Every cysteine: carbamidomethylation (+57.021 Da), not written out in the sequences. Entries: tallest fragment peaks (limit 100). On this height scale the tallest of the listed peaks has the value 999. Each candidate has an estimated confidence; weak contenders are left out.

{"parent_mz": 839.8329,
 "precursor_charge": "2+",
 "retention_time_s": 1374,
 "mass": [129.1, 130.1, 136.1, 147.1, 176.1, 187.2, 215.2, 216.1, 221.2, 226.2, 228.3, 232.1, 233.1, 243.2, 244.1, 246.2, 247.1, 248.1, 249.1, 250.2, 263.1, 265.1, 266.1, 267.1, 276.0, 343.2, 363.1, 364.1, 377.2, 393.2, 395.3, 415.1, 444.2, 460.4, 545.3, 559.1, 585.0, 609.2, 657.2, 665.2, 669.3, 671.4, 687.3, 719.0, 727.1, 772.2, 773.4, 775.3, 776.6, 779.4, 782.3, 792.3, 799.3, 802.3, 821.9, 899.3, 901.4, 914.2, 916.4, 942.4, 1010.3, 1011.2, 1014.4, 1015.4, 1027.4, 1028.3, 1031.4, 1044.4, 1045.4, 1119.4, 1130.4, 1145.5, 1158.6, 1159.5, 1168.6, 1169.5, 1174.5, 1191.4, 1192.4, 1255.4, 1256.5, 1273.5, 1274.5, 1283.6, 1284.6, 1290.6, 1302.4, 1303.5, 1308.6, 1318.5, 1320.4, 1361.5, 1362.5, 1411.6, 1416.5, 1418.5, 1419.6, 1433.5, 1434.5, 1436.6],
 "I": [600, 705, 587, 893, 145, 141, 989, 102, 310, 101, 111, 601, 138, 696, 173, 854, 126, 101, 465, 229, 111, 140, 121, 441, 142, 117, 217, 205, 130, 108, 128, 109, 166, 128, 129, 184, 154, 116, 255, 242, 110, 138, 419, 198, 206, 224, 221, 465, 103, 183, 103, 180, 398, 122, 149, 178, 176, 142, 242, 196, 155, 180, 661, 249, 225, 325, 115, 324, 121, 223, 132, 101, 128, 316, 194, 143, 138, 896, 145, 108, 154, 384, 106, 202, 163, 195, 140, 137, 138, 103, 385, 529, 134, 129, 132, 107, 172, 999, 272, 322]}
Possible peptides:
1. IEYNDQNDGSCDVK, carrying a sodium ion in place of a proton (+21.982 Da) at an undetermined site (prob. 0.90)
Protein match: Filamin-B (FLNB, O75369) | Location: 594-607 | Protein's organism: Homo sapiens
Peaks accounted for: 129.1 (y1-H2O); 130.1 (y1-NH3); 136.1 (imm. Y); 147.1 (y1); 215.2 (a2); 243.2 (b2); 246.2 (y2); 343.2 (y3-H2O); 665.2 (y6); 719.0 (y12^2); 802.3 (y7); 899.3 (y8-NH3); 916.4 (y8); 1014.4 (b8); 1015.4 (b8 isotope); 1027.4 (y9-NH3); 1044.4 (y9); 1045.4 (y9 isotope); 1159.5 (y10); 1273.5 (y11); 1274.5 (y11 isotope); 1318.5 (b11); 1416.5 (b12-NH3); 1418.5 (y12-H2O); 1433.5 (b12); 1434.5 (b12 isotope); 1436.6 (y12)

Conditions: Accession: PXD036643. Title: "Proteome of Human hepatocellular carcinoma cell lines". Source species: Homo sapiens. Sample details: run type: fraction series; strain: HCCLM3; material: cultured cells; health: hepatocellular carcinoma; medium: DMEM with 10% fetal bovine serum; extract: whole-cell lysate tryptic peptides, high-pH reversed-phase fractionated; fraction: 1. The digestion used trypsin. The measurements used Q Exactive HF as the mass spectrometer and HCD for fragmentation. MS2 resolution: low (0.5 m/z tolerance).